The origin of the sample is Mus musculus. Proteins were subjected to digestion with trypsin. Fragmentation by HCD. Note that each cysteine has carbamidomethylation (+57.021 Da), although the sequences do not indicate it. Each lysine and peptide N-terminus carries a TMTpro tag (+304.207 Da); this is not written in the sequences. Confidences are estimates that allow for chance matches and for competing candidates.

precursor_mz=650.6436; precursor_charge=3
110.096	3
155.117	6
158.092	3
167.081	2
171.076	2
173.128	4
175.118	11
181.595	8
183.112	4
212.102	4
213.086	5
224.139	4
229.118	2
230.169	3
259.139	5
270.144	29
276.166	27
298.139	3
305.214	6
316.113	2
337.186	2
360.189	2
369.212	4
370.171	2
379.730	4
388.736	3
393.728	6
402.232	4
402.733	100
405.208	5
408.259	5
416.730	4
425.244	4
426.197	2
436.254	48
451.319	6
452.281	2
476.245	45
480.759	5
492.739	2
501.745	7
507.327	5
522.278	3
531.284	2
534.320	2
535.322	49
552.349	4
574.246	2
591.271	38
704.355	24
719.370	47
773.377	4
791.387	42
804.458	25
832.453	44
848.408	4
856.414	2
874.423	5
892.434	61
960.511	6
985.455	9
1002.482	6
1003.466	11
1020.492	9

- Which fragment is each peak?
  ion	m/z
y1	175.12
y2	276.17
y3	405.21
y4	476.25
y5	591.27
y6	704.36
y7	791.39
y8	892.43
y9	1020.49
b1	436.25
b2	535.32
y1-NH3	158.09
y2-NH3	259.14
y5-NH3	574.25
y7-H2O	773.38
y8-H2O	874.42
y9-H2O	1002.48
y9-NH3	1003.47
y9-H2O(2+)	501.75
b4-H3PO4	719.37
b5-H3PO4	832.45
b6-H3PO4	960.51
a1	408.26
a2	507.33
int LD	229.12
int DAE	316.11
tag ion	305.21

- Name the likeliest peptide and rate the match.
  MVDS(+79.97)LQTSLDAETR - 99%

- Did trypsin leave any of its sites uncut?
  Zero.

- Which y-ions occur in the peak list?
  y1, y2, y3, y4, y5, y6, y7, y8 and y9.